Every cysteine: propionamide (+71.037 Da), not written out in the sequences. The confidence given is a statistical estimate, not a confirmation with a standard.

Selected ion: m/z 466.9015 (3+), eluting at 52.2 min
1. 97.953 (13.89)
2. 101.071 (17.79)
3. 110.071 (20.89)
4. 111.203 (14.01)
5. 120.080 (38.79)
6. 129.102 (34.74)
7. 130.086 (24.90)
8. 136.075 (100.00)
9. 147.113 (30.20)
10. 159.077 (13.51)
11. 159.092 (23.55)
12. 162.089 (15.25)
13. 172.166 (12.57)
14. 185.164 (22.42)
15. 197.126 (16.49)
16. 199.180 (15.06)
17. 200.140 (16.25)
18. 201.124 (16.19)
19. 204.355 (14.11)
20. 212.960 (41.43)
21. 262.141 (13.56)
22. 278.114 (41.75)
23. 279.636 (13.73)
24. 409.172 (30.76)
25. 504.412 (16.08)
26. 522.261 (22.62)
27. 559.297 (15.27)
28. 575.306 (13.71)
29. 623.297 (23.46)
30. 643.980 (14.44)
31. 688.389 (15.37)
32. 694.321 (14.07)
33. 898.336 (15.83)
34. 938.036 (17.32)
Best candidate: YNILGTNTIM(+15.99)DK (prob. 0.99)
Mods: oxidation on M10; Theoretical neutral mass: 1397.6861 Da; Mass error: -2.4 ppm; Explained intensity: 42%; Bond coverage: 6 of 11; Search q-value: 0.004; Protein: Heterogeneous nuclear ribonucleoprotein U (HNRNPU, A2VDN7); Residues: 525-536; Organism: Bos taurus; Precursor neutral mass: 1397.683 Da
Labelled peaks:
1. 97.953 (13.89) [?]
2. 101.071 (17.79) [?]
3. 110.071 (20.89) [?]
4. 111.203 (14.01) [?]
5. 120.080 (38.79) [?]
6. 129.102 (34.74) [y1-H2O]
7. 130.086 (24.90) [y1-NH3]
8. 136.075 (100.00) [imm(Y)]
9. 147.113 (30.20) [y1]
10. 159.077 (13.51) [?]
11. 159.092 (23.55) [?]
12. 162.089 (15.25) [?]
13. 172.166 (12.57) [?]
14. 185.164 (22.42) [?]
15. 197.126 (16.49) [?]
16. 199.180 (15.06) [?]
17. 200.140 (16.25) [?]
18. 201.124 (16.19) [?]
19. 204.355 (14.11) [?]
20. 212.960 (41.43) [?]
21. 262.141 (13.56) [y2]
22. 278.114 (41.75) [b2]
23. 279.636 (13.73) [?]
24. 409.172 (30.76) [y3]
25. 504.412 (16.08) [?]
26. 522.261 (22.62) [y4]
27. 559.297 (15.27) [?]
28. 575.306 (13.71) [?]
29. 623.297 (23.46) [y5]
30. 643.980 (14.44) [?]
31. 688.389 (15.37) [?]
32. 694.321 (14.07) [?]
33. 898.336 (15.83) [?]
34. 938.036 (17.32) [?]

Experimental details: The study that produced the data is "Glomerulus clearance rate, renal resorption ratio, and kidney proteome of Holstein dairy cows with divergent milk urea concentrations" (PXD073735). Origin (species): Bos taurus. Experimental condition: strain: German Holstein; material: kidney cortex and medulla; medium: total mixed ration, 15% crude protein. Protease for the digest: trypsin. MS instrument: Q Exactive HF.